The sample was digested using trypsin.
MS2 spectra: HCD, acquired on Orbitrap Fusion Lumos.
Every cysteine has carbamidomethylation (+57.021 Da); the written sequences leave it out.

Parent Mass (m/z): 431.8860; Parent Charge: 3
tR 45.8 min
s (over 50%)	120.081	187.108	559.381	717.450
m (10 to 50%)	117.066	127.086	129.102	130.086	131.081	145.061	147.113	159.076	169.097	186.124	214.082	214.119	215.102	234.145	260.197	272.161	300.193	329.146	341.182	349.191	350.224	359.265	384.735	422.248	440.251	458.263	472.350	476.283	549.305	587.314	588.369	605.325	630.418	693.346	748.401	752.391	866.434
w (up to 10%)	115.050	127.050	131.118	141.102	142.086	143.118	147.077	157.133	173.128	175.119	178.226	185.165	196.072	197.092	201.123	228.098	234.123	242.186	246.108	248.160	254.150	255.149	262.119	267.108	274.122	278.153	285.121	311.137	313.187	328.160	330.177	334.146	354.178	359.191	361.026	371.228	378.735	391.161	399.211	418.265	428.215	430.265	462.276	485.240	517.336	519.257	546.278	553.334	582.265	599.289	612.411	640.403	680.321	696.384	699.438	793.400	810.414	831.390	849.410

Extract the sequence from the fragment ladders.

The precursor ion (m/z 431.8860, charge 3+) has a neutral mass of 1292.636 Da.

The y-ion series, read from the C-terminus, with a start of 19.018 (water plus a proton):
y1 147.113: +128.095 = K
y2 234.145: +87.032 = S
y(n) 476.283: +242.138 = a gap that could be E + L/I, or K + N
y(n) 605.325: +129.042 = E
y(n) 752.391: +147.066 = F
y(n) 866.434: +114.043 = N
End of the y ladder to MH+: 427.21 = an unread stretch

b ions: N-terminus first, starting mass one proton (1.007):
b2 215.102: +214.095 = a gap that could be D + V
b3 329.146: +114.044 = N
b4 428.215: +99.069 = V

Reading, N- to C-terminus: [gap 214.095]NVNFE[gap 242.138]SK (unresolved stretches are given as masses).

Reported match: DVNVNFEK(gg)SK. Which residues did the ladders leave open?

DV weighs 214.095, for the gap of 214.095.
K(gg) weighs 242.138, for the gap of 242.138.
The whole peptide comes to 1292.636 Da, against 1292.636 measured.

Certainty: near certain
Peak assignments:
147.11 y1
234.15 y2
476.28 y3
605.33 y4
752.39 y5
866.43 y6
215.10 b2
329.15 b3
428.22 b4
129.10 y1-H2O
130.09 y1-NH3
587.31 y4-H2O
849.41 y6-NH3
197.09 b2-H2O
311.14 b3-H2O
187.11 a2
313.19 VNV internal
328.16 NVN internal
391.16 NFE internal
519.26 FEK(gg) internal
120.08 imm. F